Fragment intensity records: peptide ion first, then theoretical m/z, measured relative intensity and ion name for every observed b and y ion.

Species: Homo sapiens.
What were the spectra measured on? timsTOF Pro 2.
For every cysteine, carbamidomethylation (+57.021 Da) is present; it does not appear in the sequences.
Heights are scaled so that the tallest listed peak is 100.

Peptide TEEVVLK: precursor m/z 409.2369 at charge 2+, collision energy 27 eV
[231.098,88] = b2
[260.197,51] = y2
[359.265,66] = y3
[360.140,81] = b3
[458.334,60] = y4
[459.209,60] = b4
[587.376,100] = y5
[716.419,54] = y6

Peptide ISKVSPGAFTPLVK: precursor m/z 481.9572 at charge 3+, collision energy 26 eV
[359.265,28] = y3
[428.287,18] = b4
[456.318,51] = y4
[465.276,26] = y9++
[515.319,18] = b5
[557.366,62] = y5
[558.327,11] = y11++
[622.374,30] = y12++
[665.890,31] = y13++
[669.393,22] = b7
[704.434,62] = y6
[740.430,24] = b8
[775.471,13] = y7
[832.493,100] = y8
[887.499,12] = b9
[929.545,34] = y9
[988.546,23] = b10
[1016.578,22] = y10
[1085.599,33] = b11
[1115.646,21] = y11

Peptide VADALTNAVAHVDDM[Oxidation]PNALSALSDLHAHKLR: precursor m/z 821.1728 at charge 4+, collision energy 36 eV
[286.140,47] = b3
[357.177,96] = b4
[437.772,31] = y7++
[470.261,19] = b5
[553.357,69] = y4
[571.309,12] = b6
[624.394,25] = y5
[630.862,50] = y11++
[674.378,63] = y12++
[756.389,12] = b8
[766.439,41] = y14++
[818.885,85] = b16++
[823.460,27] = y15++
[871.987,100] = y16++
[875.907,28] = b17++
[926.494,9] = b10
[945.504,52] = y17++
[989.564,65] = y8
[1003.018,46] = y18++
[1060.531,46] = y19++
[1076.596,30] = y9
[1178.595,24] = y21++
[1214.114,46] = y22++
[1260.717,29] = y11
[1531.870,29] = y14

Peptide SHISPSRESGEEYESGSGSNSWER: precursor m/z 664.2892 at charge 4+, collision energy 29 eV
[338.182,37] = b3
[425.214,48] = b4
[461.704,35] = y8++
[490.215,65] = y9++
[490.241,57] = y3
[491.241,43] = b9++
[533.731,54] = y10++
[577.273,78] = y4
[584.273,70] = b11++
[598.252,83] = y11++
[648.794,89] = b12++
[679.784,54] = y12++
[691.316,51] = y5
[730.326,100] = b13++
[778.348,39] = y6
[794.847,41] = b14++
[835.369,57] = y7
[838.363,61] = b15++
[866.874,64] = b16++
[910.390,42] = b17++
[922.401,48] = y8
[938.901,67] = b18++
[979.423,31] = y9
[982.417,31] = b19++
[1039.438,78] = b20++
[1066.455,39] = y10
[1082.954,19] = b21++
[1167.539,44] = b11
[1195.497,28] = y11

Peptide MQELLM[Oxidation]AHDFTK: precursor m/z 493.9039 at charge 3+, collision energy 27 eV
[433.197,52] = y7++
[489.739,100] = y8++
[510.256,26] = y4
[546.281,75] = y9++
[610.803,97] = y10++
[647.315,75] = y5
[674.832,76] = y11++
[718.352,79] = y6
[833.390,29] = b7
[865.387,79] = y7
[978.471,24] = y8
[1091.555,26] = y9

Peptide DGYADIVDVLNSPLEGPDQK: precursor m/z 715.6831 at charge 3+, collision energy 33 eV
[275.171,14] = y2
[336.119,26] = b3
[407.156,14] = b4
[442.230,22] = y8++
[485.746,28] = y9++
[487.251,32] = y4
[522.183,50] = b5
[544.273,22] = y5
[599.309,22] = y11++
[635.267,39] = b6
[648.843,20] = y12++
[673.315,40] = y6
[706.357,17] = y13++
[734.336,27] = b7
[755.891,29] = y14++
[786.399,20] = y7
[849.362,33] = b8
[883.452,100] = y8
[905.465,15] = y17++
[948.431,27] = b9
[970.484,17] = y9
[1015.508,16] = y19++
[1061.515,8] = b10
[1084.527,20] = y10
[1175.558,4] = b11
[1197.611,4] = y11
[1262.590,8] = b12
[1296.679,14] = y12